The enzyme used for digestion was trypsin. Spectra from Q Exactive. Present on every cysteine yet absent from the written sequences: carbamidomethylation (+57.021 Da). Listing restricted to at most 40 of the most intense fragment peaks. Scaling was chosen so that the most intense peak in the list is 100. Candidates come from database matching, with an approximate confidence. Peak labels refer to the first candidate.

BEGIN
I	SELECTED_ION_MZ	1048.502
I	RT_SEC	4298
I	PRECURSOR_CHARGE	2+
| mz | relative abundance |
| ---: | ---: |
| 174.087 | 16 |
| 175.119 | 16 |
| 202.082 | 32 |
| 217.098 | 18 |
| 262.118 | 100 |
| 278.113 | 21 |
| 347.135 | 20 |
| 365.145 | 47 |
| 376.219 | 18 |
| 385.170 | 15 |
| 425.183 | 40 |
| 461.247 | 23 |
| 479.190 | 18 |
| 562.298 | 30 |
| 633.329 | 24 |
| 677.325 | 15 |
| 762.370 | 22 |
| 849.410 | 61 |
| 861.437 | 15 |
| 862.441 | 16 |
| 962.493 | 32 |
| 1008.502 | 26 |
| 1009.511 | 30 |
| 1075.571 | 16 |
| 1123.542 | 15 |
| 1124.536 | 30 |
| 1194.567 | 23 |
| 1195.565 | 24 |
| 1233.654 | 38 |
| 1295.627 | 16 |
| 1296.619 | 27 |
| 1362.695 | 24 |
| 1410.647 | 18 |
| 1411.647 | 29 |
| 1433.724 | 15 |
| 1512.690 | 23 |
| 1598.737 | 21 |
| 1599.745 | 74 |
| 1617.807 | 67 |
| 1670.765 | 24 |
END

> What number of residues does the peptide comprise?
19 amino acid residues.

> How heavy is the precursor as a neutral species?
With 1.00728 as the proton mass, (m/z − 1.00728) × 2 = 2094.989 Da.

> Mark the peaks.
1617.807,y15
849.410,y7
365.145,b3
1233.654,y11
202.082,b2
962.493,y8
562.298,y4
1362.695,y12
347.135,b3-H2O
479.190,b4
376.219,y3
174.087,a2
1075.571,y9
677.325,y5
385.170,int PSAE
1433.724,y13

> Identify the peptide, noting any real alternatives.
NSYNPSAEGTLITADWTQK
Match confidence: near certain

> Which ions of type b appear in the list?
b2, b3 and b4.

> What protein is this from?
aspartate kinase (PANT1444_LOCUS13480, A0A7S0EUU4), residues 77 to 95.